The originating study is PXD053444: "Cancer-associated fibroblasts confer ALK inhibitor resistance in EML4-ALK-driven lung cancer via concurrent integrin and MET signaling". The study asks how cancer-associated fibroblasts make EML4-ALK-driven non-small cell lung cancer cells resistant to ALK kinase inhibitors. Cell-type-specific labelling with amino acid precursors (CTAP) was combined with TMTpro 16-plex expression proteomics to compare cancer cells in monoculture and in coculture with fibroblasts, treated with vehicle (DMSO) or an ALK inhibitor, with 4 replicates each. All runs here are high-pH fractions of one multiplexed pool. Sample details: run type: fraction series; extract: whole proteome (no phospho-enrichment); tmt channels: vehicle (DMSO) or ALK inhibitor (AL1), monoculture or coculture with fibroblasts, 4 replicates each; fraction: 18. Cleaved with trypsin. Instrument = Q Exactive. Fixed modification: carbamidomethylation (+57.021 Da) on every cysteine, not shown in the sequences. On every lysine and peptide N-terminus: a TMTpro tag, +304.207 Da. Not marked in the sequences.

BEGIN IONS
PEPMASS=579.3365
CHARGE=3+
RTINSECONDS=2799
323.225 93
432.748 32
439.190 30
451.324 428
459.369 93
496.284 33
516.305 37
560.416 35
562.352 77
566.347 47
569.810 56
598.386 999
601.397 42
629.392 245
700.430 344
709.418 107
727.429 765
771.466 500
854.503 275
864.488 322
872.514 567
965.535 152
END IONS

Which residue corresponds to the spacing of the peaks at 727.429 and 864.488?
The residue mass of histidine (H) is 137.059, which matches the gap of 137.059.

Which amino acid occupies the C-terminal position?
K (lysine).

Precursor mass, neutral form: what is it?
By the relation M = (m/z − 1.00728) × 3, M is 1734.988 Da.

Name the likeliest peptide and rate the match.
NPLAATHEFK [0.99]

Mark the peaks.
| m/z | ion |
|---|---|
| 451.324 | y1+ +K |
| 598.386 | y2+ +F |
| 727.429 | y3+ +E |
| 864.488 | y4+ +H |
| 432.748 | y4++ |
| 965.535 | y5+ +T |
| 516.305 | b2+ +NP |
| 629.392 | b3+ +L |
| 700.430 | b4+ +A |
| 771.466 | b5+ +A |
| 872.514 | b6+ +T |
| 569.810 | b8++ +HE |
| 709.418 | y3-H2O+ |
| 854.503 | b6-H2O+ |
| 496.284 | b7-H2O++ |
| 601.397 | a3+ |
| 439.190 | ATHE internal |

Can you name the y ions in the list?
y1, y2, y3, y4 and y5.